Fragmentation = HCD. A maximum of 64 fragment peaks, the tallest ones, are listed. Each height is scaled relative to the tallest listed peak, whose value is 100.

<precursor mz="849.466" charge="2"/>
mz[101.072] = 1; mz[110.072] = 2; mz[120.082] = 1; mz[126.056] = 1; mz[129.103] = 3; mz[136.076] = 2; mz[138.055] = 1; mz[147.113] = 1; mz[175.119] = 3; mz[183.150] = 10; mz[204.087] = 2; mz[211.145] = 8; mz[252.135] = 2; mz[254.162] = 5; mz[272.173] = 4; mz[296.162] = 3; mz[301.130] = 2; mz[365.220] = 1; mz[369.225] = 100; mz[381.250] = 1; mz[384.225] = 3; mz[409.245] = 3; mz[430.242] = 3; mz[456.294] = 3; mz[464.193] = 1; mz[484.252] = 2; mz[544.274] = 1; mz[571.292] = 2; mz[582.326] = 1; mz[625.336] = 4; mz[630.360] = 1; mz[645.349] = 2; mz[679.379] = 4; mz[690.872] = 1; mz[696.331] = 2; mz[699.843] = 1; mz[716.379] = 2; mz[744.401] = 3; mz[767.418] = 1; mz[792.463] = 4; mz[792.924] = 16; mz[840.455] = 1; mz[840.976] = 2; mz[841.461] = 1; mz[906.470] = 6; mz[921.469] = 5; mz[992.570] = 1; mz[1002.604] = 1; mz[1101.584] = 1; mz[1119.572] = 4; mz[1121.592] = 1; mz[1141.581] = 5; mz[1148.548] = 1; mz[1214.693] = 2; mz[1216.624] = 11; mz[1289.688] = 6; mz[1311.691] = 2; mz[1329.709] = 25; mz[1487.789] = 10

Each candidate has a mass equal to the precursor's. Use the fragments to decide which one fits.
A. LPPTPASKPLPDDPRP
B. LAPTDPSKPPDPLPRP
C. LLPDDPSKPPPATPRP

Pick A, LPPTPASKPLPDDPRP. Match counts for b and y ions: 16 for A, 6 for B and 4 for C.

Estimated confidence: high
Assignments: {"a2": 183.15, "b2": 211.15, "y2-H2O": 254.16, "y2": 272.17, "PPT internal": 296.16, "y3": 369.23, "a4": 381.25, "PASK internal": 384.23, "b4": 409.25, "y4": 484.25, "PTPASK internal": 582.33, "y12²⁺": 645.35, "y6": 696.33, "y14²⁺": 744.40, "b8": 792.46, "y15²⁺": 792.92, "prec-H2O²⁺": 840.46, "y8": 906.47, "b10": 1002.60, "y10": 1121.59, "y12": 1289.69, "b13-H2O": 1311.69, "b13": 1329.71, "y14": 1487.79}
Looks chimeric with: ALNGAEPNYHSLPSAR/2 at m/z 848.93, with y1 175.12, y4 430.24, y6 630.36, y7 767.42, y10 1141.58